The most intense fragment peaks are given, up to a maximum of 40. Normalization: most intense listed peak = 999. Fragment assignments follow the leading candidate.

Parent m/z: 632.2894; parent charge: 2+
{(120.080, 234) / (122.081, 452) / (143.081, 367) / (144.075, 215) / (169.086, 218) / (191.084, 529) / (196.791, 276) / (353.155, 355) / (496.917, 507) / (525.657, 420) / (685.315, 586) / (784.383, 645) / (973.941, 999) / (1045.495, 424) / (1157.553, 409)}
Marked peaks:
- 685.32: y5
- 784.38: y6 +V
- 1045.50: y8 +NF
- 191.08: a2
- 120.08: imm(F)
Possible sequences:
1) SMNFVFDEFK (90%)
Modified residues: none; Molecular formula: C59H82N12O17S; Calculated mass: 1262.5642 Da; Share of listed intensity explained: 36%; Bonds covered: 3 of 9; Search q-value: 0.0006; Observed mass: 1262.564 Da

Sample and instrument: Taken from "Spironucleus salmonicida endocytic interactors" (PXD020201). The sample was obtained from Spironucleus salmonicida. Experimental condition: extract: native anti-HA co-immunoprecipitation eluate. For digestion, trypsin was used. MS instrument: Orbitrap Fusion Lumos.